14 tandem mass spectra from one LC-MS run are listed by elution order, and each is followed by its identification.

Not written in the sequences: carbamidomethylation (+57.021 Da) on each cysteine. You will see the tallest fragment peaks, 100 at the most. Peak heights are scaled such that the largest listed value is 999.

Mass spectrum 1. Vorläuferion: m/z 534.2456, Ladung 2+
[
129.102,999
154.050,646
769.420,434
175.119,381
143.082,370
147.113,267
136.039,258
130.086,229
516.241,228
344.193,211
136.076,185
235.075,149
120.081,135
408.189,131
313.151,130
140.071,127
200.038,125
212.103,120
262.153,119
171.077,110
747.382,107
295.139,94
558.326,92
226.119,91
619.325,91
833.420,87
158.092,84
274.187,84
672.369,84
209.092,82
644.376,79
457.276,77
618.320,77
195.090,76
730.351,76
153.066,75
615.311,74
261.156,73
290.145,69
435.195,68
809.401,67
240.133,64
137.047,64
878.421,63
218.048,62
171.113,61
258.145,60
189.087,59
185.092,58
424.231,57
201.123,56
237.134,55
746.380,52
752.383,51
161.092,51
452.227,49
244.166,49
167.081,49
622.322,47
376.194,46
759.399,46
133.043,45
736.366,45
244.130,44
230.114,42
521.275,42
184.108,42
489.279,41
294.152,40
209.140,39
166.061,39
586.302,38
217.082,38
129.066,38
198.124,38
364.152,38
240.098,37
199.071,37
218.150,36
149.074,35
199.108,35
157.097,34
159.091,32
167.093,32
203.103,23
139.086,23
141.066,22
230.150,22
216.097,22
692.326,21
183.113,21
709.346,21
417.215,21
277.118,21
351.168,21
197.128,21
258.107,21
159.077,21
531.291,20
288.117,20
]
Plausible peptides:
#1 SM[+15.9949]PNTIGGM[+15.9949]K [90%]
Annotated peaks: 147.11: y1; 294.15: y2; 351.17: y3; 408.19: y4; 521.28: y5; 622.32: y6; 736.37: y7; 833.42: y8; 417.22: y8^2; 235.08: b2; 129.10: y1-H2O; 130.09: y1-NH3; 230.15: y2-CH4SO; 277.12: y2-NH3; 344.19: y4-CH4SO; 457.28: y5-CH4SO; 558.33: y6-CH4SO; 672.37: y7-CH4SO; 769.42: y8-CH4SO; 171.08: b2-CH4SO

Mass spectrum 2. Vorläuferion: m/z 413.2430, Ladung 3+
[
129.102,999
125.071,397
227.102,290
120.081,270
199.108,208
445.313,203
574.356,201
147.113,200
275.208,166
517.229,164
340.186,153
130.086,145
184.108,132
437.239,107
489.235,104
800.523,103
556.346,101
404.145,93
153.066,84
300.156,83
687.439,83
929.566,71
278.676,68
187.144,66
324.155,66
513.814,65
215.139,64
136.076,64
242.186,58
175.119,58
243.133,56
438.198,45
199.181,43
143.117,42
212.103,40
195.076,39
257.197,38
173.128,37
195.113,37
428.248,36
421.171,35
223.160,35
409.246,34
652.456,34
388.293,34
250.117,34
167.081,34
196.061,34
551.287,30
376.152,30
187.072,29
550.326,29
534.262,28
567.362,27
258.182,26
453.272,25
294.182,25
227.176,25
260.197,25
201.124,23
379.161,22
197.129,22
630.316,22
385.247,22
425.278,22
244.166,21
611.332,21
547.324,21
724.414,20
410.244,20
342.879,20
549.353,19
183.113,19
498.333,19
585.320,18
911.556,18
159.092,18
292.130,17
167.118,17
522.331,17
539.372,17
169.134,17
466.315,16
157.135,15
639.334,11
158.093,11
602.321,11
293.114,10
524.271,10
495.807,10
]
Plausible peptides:
#1 NPPELIEGLKK [99%]
Annotated peaks: 147.11: y1; 275.21: y2; 388.29: y3; 445.31: y4; 223.16: y4^2; 574.36: y5; 687.44: y6; 800.52: y7; 929.57: y8; 513.81: y9^2; 342.88: y9^3; 212.10: b2; 438.20: b4; 551.29: b5; 129.10: y1-H2O; 130.09: y1-NH3; 257.20: y2-H2O; 258.18: y2-NH3; 556.35: y5-H2O; 278.68: y5-H2O^2; 911.56: y8-H2O; 195.08: b2-NH3; 292.13: b3-NH3; 421.17: b4-NH3; 184.11: a2; 300.16: internal-IEG; 324.16: internal-PPE; 340.19: internal-PEL; 428.25: internal-EGLK; 437.24: internal-PPEL; 453.27: internal-PELI; 550.33: internal-PPELI; 639.33: internal-PELIEG

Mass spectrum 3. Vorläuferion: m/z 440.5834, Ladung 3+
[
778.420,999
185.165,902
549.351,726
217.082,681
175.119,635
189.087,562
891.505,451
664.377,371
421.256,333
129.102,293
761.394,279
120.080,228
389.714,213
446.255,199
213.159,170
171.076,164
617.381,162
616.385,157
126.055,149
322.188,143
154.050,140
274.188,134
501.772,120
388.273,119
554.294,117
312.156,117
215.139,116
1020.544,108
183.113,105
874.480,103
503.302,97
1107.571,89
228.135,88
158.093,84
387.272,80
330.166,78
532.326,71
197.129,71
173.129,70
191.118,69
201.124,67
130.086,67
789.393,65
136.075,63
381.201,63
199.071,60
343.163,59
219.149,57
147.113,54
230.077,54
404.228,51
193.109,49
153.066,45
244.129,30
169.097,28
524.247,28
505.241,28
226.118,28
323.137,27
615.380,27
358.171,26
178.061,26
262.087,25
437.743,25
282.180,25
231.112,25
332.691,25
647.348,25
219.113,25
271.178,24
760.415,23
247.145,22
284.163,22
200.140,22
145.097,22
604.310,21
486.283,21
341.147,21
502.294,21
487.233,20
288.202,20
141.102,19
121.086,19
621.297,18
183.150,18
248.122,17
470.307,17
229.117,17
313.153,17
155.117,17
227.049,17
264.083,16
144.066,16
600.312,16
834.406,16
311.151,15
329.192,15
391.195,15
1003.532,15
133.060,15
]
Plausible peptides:
#1 VLSEINDKFVR [99%]
Annotated peaks: 175.12: y1; 274.19: y2; 421.26: y3; 549.35: y4; 664.38: y5; 332.69: y5^2; 778.42: y6; 389.71: y6^2; 891.51: y7; 446.26: y7^2; 1020.54: y8; 1107.57: y9; 554.29: y9^2; 213.16: b2; 158.09: y1-NH3; 404.23: y3-NH3; 532.33: y4-NH3; 647.35: y5-NH3; 760.42: y6-H2O; 761.39: y6-NH3; 381.20: y6-NH3^2; 874.48: y7-NH3; 437.74: y7-NH3^2; 501.77: y8-H2O^2; 282.18: b3-H2O; 185.17: a2; 173.13: internal-LS-CO; 183.11: internal-LS-H2O; 189.09: internal-SE-CO; 199.07: internal-SE-H2O; 200.14: internal-IN-CO; 201.12: internal-LS; 217.08: internal-SE; 219.15: internal-FV-CO; 228.14: internal-IN; 230.08: internal-ND; 244.13: internal-DK; 247.15: internal-FV; 312.16: internal-LSE-H2O; 330.17: internal-LSE; 343.16: internal-IND; 358.17: internal-NDK; 391.20: internal-DKF; 505.24: internal-NDKF; 120.08: immonium F

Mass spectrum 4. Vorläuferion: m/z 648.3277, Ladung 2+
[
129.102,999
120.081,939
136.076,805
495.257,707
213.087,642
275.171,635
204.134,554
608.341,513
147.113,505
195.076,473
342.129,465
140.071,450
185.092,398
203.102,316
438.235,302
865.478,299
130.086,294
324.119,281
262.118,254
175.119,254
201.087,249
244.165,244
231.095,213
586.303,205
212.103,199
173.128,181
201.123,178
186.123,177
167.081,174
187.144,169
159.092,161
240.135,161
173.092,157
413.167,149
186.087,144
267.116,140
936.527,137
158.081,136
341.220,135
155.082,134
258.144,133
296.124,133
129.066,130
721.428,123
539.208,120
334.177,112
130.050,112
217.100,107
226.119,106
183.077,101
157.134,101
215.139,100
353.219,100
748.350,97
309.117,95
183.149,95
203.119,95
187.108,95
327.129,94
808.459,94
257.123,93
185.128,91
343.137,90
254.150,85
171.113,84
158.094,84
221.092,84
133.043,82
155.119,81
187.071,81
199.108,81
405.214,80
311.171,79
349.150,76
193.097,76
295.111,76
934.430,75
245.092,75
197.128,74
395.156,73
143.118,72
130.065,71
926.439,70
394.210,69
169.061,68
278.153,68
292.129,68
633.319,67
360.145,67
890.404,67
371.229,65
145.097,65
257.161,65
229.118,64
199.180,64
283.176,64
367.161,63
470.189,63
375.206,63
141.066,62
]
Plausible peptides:
#1 ETEAGSILGYAGK [99%]
Annotated peaks: 147.11: y1; 204.13: y2; 275.17: y3; 438.24: y4; 495.26: y5; 608.34: y6; 721.43: y7; 808.46: y8; 865.48: y9; 231.10: b2; 360.15: b3; 129.10: y1-H2O; 130.09: y1-NH3; 186.12: y2-H2O; 187.11: y2-NH3; 257.16: y3-H2O; 258.14: y3-NH3; 213.09: b2-H2O; 342.13: b3-H2O; 413.17: b4-H2O; 470.19: b5-H2O; 203.10: a2; 292.13: internal-GYA; 334.18: internal-LGY; 349.15: internal-GYAG; 371.23: internal-GSIL; 405.21: internal-LGYA; 136.08: immonium Y

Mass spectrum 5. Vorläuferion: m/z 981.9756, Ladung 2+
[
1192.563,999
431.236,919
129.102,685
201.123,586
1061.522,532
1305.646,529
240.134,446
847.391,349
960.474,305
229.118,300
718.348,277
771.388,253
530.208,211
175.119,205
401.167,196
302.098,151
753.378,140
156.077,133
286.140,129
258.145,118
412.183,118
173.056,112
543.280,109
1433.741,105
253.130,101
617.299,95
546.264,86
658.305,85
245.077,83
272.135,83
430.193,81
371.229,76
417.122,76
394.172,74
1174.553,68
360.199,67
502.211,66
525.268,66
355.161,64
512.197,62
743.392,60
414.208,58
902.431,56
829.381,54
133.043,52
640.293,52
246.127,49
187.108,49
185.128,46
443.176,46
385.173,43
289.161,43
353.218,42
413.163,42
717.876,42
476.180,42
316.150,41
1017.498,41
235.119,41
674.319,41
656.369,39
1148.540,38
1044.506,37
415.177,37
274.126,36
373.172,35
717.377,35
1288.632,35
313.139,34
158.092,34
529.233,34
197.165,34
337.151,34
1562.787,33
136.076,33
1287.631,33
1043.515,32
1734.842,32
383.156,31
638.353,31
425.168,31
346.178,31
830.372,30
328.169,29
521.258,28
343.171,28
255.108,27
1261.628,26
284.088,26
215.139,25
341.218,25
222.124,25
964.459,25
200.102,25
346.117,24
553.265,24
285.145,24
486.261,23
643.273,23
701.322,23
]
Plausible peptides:
#1 DIGDEKIMTIETADAANR [99%]
Annotated peaks: 175.12: y1; 289.16: y2; 360.20: y3; 431.24: y4; 546.26: y5; 617.30: y6; 718.35: y7; 847.39: y8; 960.47: y9; 1061.52: y10; 1192.56: y11; 1305.65: y12; 1433.74: y13; 717.38: y13^2; 1562.79: y14; 1734.84: y16; 229.12: b2; 286.14: b3; 401.17: b4; 530.21: b5; 658.31: b6; 771.39: b7; 902.43: b8; 158.09: y1-NH3; 272.14: y2-NH3; 343.17: y3-NH3; 414.21: y4-NH3; 529.23: y5-NH3; 701.32: y7-NH3; 829.38: y8-H2O; 1043.52: y10-H2O; 1174.55: y11-H2O; 1287.63: y12-H2O; 383.16: b4-H2O; 512.20: b5-H2O; 640.29: b6-H2O; 753.38: b7-H2O; 201.12: a2; 258.15: a3; 373.17: a4; 502.21: a5; 743.39: a7; 173.06: internal-GD; 215.14: internal-TI; 245.08: internal-DE; 284.09: internal-GDE-H2O; 302.10: internal-GDE; 328.17: internal-IMT-H2O; 346.18: internal-IMT; 353.22: internal-EKI-H2O; 371.23: internal-EKI; 430.19: internal-GDEK; 717.88: y13^2 iso1; 1288.63: y12-H2O iso1

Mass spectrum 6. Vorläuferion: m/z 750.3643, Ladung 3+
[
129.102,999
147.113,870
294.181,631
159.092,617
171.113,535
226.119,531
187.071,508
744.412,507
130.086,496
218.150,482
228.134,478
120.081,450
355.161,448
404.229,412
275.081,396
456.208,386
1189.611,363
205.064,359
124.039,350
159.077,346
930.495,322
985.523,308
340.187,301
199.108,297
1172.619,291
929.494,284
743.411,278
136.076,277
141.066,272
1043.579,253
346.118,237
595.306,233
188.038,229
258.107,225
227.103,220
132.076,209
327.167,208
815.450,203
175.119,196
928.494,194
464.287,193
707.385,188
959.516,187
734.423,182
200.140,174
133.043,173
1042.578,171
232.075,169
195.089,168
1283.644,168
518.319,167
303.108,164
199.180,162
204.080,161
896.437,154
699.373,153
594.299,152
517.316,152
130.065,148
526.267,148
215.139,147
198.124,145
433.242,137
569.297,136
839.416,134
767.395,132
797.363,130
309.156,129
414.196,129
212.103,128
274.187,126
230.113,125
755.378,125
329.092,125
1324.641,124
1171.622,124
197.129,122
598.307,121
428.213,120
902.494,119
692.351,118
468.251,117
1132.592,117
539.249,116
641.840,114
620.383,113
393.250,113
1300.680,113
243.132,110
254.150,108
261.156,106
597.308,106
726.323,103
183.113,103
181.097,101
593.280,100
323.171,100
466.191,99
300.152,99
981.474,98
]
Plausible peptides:
#1 GEINCAASGSLGFGGHNGVAVFK [99%]
Annotated peaks: 147.11: y1; 294.18: y2; 393.25: y3; 197.13: y3^2; 464.29: y4; 620.38: y6; 734.42: y7; 928.49: y9; 985.52: y10; 1132.59: y11; 1189.61: y12; 595.31: y12^2; 767.40: y16^2; 187.07: b2; 300.15: b3; 414.20: b4; 129.10: y1-H2O; 130.09: y1-NH3; 159.08: a2; 212.10: internal-AAS-H2O; 228.13: internal-GVA; 230.11: internal-AAS; 346.12: internal-NCA; 120.08: immonium F; 133.04: immonium C(cam)
Apparently also in the isolation window: TPQEINAPELWAK, charge 2, m/z 748.89; its peaks: 199.11: b2; 218.15: y2; 327.17: b3; 404.23: y3; 456.21: b4; 517.32: y4; 569.30: b5; 743.41: y6

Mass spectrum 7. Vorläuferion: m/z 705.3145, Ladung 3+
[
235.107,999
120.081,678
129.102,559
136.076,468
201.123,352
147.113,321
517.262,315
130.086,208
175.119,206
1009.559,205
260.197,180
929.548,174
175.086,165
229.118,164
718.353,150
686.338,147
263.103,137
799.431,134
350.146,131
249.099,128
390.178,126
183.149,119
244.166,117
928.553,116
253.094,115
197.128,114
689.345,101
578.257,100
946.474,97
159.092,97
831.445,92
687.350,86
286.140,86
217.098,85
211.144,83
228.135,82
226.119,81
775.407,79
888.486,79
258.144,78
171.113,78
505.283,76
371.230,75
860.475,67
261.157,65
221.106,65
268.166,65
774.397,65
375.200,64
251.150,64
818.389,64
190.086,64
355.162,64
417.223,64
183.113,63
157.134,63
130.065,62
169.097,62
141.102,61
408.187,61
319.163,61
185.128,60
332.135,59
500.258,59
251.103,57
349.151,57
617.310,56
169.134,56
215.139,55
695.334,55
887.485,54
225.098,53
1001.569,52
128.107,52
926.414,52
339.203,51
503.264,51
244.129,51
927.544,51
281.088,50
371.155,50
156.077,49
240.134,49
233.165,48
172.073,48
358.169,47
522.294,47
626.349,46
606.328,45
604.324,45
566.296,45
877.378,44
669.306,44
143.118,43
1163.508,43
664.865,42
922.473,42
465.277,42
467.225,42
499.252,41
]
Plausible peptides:
#1 DFDDLDRFNSAEGNEELK [90%]
Annotated peaks: 147.11: y1; 260.20: y2; 689.35: y6; 818.39: y7; 926.41: y16^2; 263.10: b2; 129.10: y1-H2O; 130.09: y1-NH3; 371.23: y3-H2O; 235.11: a2; 349.15: internal-FNS; 120.08: immonium F

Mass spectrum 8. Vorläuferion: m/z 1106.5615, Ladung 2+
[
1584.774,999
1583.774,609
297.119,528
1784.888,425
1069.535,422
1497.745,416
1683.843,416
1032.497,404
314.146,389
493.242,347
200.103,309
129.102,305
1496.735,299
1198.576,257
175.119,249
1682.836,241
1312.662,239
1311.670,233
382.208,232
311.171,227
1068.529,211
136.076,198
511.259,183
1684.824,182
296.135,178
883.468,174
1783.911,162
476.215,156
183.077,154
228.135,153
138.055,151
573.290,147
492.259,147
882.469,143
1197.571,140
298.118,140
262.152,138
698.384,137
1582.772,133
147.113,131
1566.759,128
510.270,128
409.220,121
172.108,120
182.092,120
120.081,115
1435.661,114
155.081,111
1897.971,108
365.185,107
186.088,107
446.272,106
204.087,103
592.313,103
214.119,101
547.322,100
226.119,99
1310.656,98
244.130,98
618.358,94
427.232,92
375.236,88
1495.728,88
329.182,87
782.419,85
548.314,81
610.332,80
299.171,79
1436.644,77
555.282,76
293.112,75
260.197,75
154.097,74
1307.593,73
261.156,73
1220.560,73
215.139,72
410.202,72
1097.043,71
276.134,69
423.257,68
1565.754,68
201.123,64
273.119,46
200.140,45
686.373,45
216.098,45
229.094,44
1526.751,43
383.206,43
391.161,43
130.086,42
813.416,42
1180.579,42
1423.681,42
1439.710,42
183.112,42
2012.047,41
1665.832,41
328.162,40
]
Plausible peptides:
#1 ISDKEIYAFIPGDSQTSVNK [90%]
Annotated peaks: 147.11: y1; 261.16: y2; 1032.50: y10; 1526.75: y14; 201.12: b2; 573.29: b5; 686.37: b6; 129.10: y1-H2O; 130.09: y1-NH3; 244.13: y2-NH3; 183.11: b2-H2O; 555.28: b5-H2O; 120.08: immonium F; 136.08: immonium Y
Apparently also in the isolation window: QANLTVSGQLEGETYATALSR, charge 2, m/z 1105.06; its peaks: 175.12: y1; 200.10: b2; 262.15: y2; 314.15: b3; 375.24: y3; 427.23: b4; 446.27: y4; 547.32: y5; 618.36: y6; 882.47: y8; 1068.53: y10; 1197.57: y11; 1310.66: y12; 1582.77: y15

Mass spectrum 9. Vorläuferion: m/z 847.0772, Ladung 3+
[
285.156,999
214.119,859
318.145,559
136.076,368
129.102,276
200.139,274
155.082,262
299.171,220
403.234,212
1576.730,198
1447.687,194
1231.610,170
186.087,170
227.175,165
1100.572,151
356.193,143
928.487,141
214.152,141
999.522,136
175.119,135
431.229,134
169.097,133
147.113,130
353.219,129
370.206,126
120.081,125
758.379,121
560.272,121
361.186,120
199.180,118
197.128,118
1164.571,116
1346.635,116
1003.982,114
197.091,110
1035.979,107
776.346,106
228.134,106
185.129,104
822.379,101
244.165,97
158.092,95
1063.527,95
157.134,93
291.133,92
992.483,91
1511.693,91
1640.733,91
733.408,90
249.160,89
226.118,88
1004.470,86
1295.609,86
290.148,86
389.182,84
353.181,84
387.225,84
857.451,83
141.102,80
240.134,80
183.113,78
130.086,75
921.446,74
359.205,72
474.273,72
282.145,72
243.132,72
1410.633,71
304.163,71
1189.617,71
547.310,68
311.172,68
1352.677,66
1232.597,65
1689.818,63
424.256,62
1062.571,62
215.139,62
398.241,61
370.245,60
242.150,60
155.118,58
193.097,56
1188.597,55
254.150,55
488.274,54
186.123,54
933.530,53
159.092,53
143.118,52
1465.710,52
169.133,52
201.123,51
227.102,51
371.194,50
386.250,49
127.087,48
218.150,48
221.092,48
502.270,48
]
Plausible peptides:
#1 VNAIAPGYIETDMTAAVNEEM[+15.9949]RK [99%]
Annotated peaks: 147.11: y1; 290.15: y4^2; 822.38: y6; 921.45: y7; 992.48: y8; 1063.53: y9; 1164.57: y10; 1295.61: y11; 1410.63: y12; 1511.69: y13; 1640.73: y14; 1035.98: y18^2; 214.12: b2; 285.16: b3; 398.24: b4; 129.10: y1-H2O; 130.09: y1-NH3; 386.25: y3-CH4SO; 758.38: y6-CH4SO; 857.45: y7-CH4SO; 928.49: y8-CH4SO; 999.52: y9-CH4SO; 1100.57: y10-CH4SO; 1231.61: y11-CH4SO; 1346.64: y12-CH4SO; 1447.69: y13-CH4SO; 1576.73: y14-CH4SO; 1689.82: y15-CH4SO; 1003.98: y18-CH4SO^2; 197.09: b2-NH3; 186.12: a2; 370.25: a4; 226.12: internal-APG; 242.15: internal-AAV; 299.17: internal-NAI; 318.15: internal-PGY; 353.22: internal-AIAP; 356.19: internal-AAVN; 370.21: internal-NAIA; 389.18: internal-APGY; 431.23: internal-PGYI; 560.27: internal-PGYIE; 136.08: immonium Y

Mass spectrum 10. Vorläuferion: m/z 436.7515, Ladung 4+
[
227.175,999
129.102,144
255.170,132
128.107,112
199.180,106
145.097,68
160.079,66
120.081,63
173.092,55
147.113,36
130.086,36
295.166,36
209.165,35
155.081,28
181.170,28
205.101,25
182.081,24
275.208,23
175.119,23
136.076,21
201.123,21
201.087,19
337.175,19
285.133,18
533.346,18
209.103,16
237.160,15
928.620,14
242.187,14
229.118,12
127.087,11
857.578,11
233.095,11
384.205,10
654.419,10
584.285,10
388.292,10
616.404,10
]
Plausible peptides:
#1 MTAEVFHALKDILKK [90%]
Annotated peaks: 147.11: y1; 275.21: y2; 388.29: y3; 616.40: y5; 857.58: y7; 928.62: y8; 533.35: y9^2; 233.10: b2; 129.10: y1-H2O; 130.09: y1-NH3; 205.10: a2; 120.08: immonium F

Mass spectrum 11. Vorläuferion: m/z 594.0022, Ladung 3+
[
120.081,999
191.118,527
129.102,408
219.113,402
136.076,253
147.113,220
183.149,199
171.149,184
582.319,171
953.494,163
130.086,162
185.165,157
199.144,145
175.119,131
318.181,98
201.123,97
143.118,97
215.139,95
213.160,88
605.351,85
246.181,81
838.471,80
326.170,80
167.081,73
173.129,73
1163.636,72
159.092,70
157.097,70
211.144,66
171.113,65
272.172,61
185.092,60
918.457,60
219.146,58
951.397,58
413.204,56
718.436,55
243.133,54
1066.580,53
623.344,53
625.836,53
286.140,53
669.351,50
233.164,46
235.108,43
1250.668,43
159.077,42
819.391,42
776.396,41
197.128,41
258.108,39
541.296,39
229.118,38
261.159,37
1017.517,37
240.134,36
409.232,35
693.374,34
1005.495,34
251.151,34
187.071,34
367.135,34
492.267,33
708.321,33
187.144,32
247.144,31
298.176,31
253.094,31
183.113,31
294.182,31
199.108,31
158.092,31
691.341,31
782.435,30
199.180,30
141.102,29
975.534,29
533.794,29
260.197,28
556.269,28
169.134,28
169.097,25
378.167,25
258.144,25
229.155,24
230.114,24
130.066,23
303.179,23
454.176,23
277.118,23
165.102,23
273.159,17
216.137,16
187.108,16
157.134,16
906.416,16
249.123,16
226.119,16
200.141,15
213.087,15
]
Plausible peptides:
#1 AFVVLSPIDSKYDVVK [99%]
Annotated peaks: 147.11: y1; 246.18: y2; 173.13: y3^2; 623.34: y5; 838.47: y7; 953.49: y8; 1066.58: y9; 533.79: y9^2; 1163.64: y10; 582.32: y10^2; 1250.67: y11; 625.84: y11^2; 219.11: b2; 318.18: b3; 129.10: y1-H2O; 130.09: y1-NH3; 229.16: y2-NH3; 191.12: a2; 157.10: internal-SP-CO; 167.08: internal-SP-H2O; 171.15: internal-VV-CO; 183.11: internal-LS-H2O; 183.15: internal-PI-CO; 185.09: internal-SP; 185.17: internal-VL-CO; 199.14: internal-VV; 201.12: internal-LS; 211.14: internal-PI; 213.16: internal-VL; 216.14: internal-SK; 229.12: internal-ID; 247.14: internal-FV; 298.18: internal-LSP; 326.17: internal-PID; 378.17: internal-YDV; 413.20: internal-SPID; 541.30: internal-PIDSK; 120.08: immonium F; 136.08: immonium Y

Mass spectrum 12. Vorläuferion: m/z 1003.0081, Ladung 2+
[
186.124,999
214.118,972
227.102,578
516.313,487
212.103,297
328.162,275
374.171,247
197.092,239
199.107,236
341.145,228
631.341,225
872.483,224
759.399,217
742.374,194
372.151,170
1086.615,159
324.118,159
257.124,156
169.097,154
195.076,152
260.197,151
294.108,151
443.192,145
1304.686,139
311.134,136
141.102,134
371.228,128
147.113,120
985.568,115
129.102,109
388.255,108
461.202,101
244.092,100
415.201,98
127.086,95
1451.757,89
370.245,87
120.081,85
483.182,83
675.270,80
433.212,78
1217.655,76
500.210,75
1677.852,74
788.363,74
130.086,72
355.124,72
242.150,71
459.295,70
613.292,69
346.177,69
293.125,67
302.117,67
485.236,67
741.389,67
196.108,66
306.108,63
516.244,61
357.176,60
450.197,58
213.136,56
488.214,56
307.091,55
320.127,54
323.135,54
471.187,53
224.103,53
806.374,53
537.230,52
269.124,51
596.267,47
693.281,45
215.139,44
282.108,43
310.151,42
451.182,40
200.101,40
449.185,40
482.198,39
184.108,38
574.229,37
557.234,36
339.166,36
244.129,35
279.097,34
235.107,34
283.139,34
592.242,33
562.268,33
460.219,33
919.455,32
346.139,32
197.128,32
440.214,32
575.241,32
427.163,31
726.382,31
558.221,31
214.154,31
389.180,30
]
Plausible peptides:
#1 NVNPEFSMTLIQDGAQIK [99%]
Annotated peaks: 147.11: y1; 260.20: y2; 388.26: y3; 459.30: y4; 516.31: y5; 631.34: y6; 759.40: y7; 872.48: y8; 985.57: y9; 1086.62: y10; 1217.66: y11; 1304.69: y12; 1451.76: y13; 726.38: y13^2; 1677.85: y15; 214.12: b2; 328.16: b3; 788.36: b7; 129.10: y1-H2O; 130.09: y1-NH3; 370.25: y3-H2O; 371.23: y3-NH3; 741.39: y7-H2O; 742.37: y7-NH3; 196.11: b2-H2O; 197.09: b2-NH3; 310.15: b3-H2O; 311.13: b3-NH3; 537.23: b5-NH3; 186.12: a2; 184.11: internal-NP-CO; 197.13: internal-TL-H2O; 199.11: internal-PE-CO; 200.10: internal-AQ; 212.10: internal-NP; 214.15: internal-IQ-CO; 215.14: internal-TL; 227.10: internal-PE; 235.11: internal-FS; 242.15: internal-IQ; 244.09: internal-QD; 257.12: internal-GAQ; 302.12: internal-SMT-H2O; 320.13: internal-SMT; 323.14: internal-NPE-H2O; 341.15: internal-NPE; 346.18: internal-MTL; 357.18: internal-IQD; 372.15: internal-QDGA; 374.17: internal-PEF; 433.21: internal-SMTL; 440.21: internal-VNPE; 461.20: internal-PEFS; 488.21: internal-NPEF; 592.24: internal-PEFSM; 120.08: immonium F

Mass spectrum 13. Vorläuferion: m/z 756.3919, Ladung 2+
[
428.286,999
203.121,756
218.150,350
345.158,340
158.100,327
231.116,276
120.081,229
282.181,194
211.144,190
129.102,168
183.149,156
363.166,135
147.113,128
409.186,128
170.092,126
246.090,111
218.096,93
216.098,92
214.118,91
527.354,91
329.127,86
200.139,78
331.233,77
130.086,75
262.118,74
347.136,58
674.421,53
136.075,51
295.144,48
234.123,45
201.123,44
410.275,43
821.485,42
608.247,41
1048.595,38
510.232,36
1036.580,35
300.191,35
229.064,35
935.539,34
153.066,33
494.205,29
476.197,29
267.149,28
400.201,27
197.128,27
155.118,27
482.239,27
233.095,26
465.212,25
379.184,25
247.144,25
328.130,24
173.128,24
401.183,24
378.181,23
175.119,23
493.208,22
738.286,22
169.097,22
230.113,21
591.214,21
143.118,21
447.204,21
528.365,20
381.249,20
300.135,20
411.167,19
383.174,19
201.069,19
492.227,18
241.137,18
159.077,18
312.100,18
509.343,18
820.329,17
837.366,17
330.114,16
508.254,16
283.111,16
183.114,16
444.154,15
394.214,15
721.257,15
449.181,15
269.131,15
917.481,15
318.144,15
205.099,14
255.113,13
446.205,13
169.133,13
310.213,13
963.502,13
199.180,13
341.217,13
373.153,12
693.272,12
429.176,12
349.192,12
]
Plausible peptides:
#1 MVNMTNFFVPLAK [99%]
Annotated peaks: 147.11: y1; 218.15: y2; 331.23: y3; 428.29: y4; 527.35: y5; 674.42: y6; 821.49: y7; 935.54: y8; 1036.58: y9; 231.12: b2; 345.16: b3; 476.20: b4; 129.10: y1-H2O; 130.09: y1-NH3; 200.14: y2-H2O; 201.12: y2-NH3; 410.28: y4-H2O; 328.13: b3-NH3; 203.12: a2; 169.13: internal-VP-CO; 183.15: internal-PL-CO; 197.13: internal-VP; 205.10: internal-MT-CO; 211.14: internal-PL; 214.12: internal-VN; 216.10: internal-TN; 218.10: internal-NM-CO; 233.10: internal-MT; 234.12: internal-NF-CO; 246.09: internal-NM; 247.14: internal-FV; 262.12: internal-NF; 267.15: internal-FF-CO; 282.18: internal-PLA; 295.14: internal-FF; 310.21: internal-VPL; 329.13: internal-NMT-H2O; 347.14: internal-NMT; 363.17: internal-TNF; 381.25: internal-VPLA; 394.21: internal-FFV; 409.19: internal-NFF; 446.21: internal-VNMT; 494.21: internal-MTNF; 508.25: internal-NFFV; 510.23: internal-TNFF; 120.08: immonium F

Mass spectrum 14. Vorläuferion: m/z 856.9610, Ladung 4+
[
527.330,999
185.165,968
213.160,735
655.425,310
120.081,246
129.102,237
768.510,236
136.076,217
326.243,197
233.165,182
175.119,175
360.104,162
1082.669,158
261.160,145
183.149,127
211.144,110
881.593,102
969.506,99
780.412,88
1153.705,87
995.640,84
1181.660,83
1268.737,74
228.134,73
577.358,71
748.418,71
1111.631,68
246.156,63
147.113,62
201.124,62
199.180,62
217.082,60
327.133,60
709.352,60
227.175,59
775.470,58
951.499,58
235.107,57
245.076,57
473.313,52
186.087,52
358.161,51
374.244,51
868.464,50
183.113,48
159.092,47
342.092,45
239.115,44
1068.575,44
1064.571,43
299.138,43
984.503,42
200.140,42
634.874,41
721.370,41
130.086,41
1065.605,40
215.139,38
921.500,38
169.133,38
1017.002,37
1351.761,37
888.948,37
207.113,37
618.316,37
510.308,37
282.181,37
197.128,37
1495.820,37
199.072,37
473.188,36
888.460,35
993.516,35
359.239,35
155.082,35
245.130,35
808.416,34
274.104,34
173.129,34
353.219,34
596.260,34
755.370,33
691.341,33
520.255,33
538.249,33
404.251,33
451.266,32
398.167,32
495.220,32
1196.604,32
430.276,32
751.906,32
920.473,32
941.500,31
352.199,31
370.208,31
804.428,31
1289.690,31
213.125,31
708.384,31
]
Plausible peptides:
#1 VILFIDELHTLVGAGASEGSM[+15.9949]DASNLLKPALAR [99%]
Annotated peaks: 175.12: y1; 246.16: y2; 359.24: y3; 430.28: y4; 527.33: y5; 655.43: y6; 768.51: y7; 881.59: y8; 995.64: y9; 1082.67: y10; 1153.71: y11; 577.36: y11^2; 1268.74: y12; 634.87: y12^2; 708.38: y13^2; 751.91: y14^2; 780.41: y15^2; 888.46: y17^2; 213.16: b2; 326.24: b3; 473.31: b4; 1181.66: b10; 510.31: y5-NH3; 1351.76: y13-CH4SO; 1495.82: y15-CH4SO; 748.42: y15-CH4SO^2; 185.17: a2; 186.09: internal-GAG; 197.13: internal-TL-H2O; 199.07: internal-SE-H2O; 199.18: internal-IL-CO; 200.14: internal-NL-CO; 215.14: internal-TL; 217.08: internal-SE; 227.18: internal-IL; 228.13: internal-NL; 233.17: internal-LF-CO; 239.12: internal-HT; 245.08: internal-DE; 261.16: internal-LF; 274.10: internal-SEG; 282.18: internal-PAL; 352.20: internal-LHT; 353.22: internal-PALA; 358.16: internal-IDE; 374.24: internal-ILF; 451.27: internal-HTLV; 495.22: internal-DELH; 120.08: immonium F

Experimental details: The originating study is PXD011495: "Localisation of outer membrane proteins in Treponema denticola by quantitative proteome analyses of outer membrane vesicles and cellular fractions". The origin of the sample is Treponema denticola ATCC 35405. Label-free proteomics of Treponema denticola outer membrane vesicles and cellular fractions to localise outer membrane proteins and lipoproteins. Whole cell samples are compared with other fractions across replicates. The sample: strain: ATCC 35405. The protease used was trypsin. Data acquired on Q Exactive.